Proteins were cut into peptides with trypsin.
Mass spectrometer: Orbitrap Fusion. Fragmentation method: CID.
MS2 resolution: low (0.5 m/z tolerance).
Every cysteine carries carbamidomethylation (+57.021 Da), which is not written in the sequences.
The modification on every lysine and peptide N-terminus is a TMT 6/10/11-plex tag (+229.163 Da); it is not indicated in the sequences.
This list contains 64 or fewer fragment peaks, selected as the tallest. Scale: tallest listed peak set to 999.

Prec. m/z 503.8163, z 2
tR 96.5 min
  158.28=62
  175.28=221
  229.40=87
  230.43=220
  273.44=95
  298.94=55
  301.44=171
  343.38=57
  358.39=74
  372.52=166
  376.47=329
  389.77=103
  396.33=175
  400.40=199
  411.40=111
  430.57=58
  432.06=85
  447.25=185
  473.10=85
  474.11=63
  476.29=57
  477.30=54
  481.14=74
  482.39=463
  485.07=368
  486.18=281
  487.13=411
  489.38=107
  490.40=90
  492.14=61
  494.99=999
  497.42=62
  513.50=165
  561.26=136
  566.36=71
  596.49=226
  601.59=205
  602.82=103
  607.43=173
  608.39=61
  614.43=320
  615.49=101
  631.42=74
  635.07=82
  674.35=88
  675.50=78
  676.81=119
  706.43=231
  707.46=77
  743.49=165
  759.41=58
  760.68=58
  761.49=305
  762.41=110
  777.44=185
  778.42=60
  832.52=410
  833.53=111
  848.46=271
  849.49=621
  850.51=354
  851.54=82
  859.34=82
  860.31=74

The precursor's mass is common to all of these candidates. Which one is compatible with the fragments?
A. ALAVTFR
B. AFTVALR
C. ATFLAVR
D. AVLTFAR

The peptide is AVLTFAR (D).

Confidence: confident, 98%
Interpreted peaks:
mz,ion
175.28,y1
607.43,y5
706.43,y6
301.44,b1
400.40,b2
513.50,b3
614.43,b4
761.49,b5
832.52,b6
158.28,y1-NH3
476.29,y4-H2O
596.49,b4-H2O
743.49,b5-H2O
273.44,a1
372.52,a2
494.99,p-H2O 2+
608.39,y5 isotope
615.49,b4 isotope
707.46,y6 isotope
762.41,b5 isotope
833.53,b6 isotope